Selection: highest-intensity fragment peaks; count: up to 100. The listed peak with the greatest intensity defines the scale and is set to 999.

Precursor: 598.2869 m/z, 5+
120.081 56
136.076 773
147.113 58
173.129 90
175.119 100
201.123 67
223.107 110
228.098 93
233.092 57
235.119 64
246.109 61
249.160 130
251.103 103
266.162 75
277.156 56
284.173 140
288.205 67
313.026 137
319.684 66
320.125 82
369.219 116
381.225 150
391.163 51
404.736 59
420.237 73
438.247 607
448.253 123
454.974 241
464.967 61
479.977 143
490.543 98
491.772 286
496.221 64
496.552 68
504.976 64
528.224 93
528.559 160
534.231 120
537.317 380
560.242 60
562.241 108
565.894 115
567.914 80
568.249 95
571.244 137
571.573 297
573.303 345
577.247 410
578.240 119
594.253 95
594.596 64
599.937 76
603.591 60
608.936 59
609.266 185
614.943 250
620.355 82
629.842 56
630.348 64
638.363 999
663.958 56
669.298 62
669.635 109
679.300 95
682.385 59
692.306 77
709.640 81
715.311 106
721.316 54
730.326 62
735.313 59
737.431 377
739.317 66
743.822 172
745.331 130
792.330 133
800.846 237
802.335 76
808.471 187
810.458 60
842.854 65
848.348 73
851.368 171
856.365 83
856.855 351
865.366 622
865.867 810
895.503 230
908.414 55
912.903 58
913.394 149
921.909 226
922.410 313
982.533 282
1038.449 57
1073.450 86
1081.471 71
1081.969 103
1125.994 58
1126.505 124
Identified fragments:
147.113: y1+
284.173: y2+
381.225: y3+
438.247: y4+
537.317: y5+
638.363: y6+
319.684: y6++
737.431: y7+
369.219: y7++
808.471: y8+
404.736: y8++
895.503: y9+
448.253: y9++
982.533: y10+
491.772: y10++
573.303: y11++
629.842: y12++
420.237: y12+++
679.300: b12++
743.822: b13++
496.221: b13+++
800.846: b14++
534.231: b14+++
865.366: b15++
577.247: b15+++
921.909: b16++
614.943: b16+++
669.298: b17+++
1125.994: b20++
266.162: y2-H2O+
620.355: y6-H2O+
735.313: b13-NH3++
792.330: b14-NH3++
856.365: b15-H2O++
856.855: b15-NH3++
912.903: b16-H2O++
913.394: b16-NH3++
1038.449: b18-NH3++
1081.471: b19-H2O++
1081.969: b19-NH3++
173.129: int VT-CO
201.123: int VT
223.107: int YS-CO
228.098: int SSA-H2O
233.092: int YS-H2O
235.119: int PH
246.109: int SSA
249.160: int LY-CO
251.103: int YS
277.156: int LY
136.076: Imm-Y
496.552: b13+++ isotope
630.348: y12++ isotope
669.635: b17+++ isotope
865.867: b15++ isotope
922.410: b16++ isotope
1126.505: b20++ isotope
Peptide matches:
#1 GPEGKQSRPC(cam)MEENELYSSAVTVGPHK	almost certain, 99%
Modifications: carbamidomethylation on C10
Molecular formula: C125H199N37O44S2
Monoisotopic mass: 2986.3913 Da
Precursor error: +2.3 ppm
Explained intensity: 73%
Taxon: Homo sapiens
Observed mass: 2986.398 Da
Residues whose order the peaks leave open: G1-E12

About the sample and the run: The biological source of the sample is Homo sapiens. Peptide fragmentation: HCD.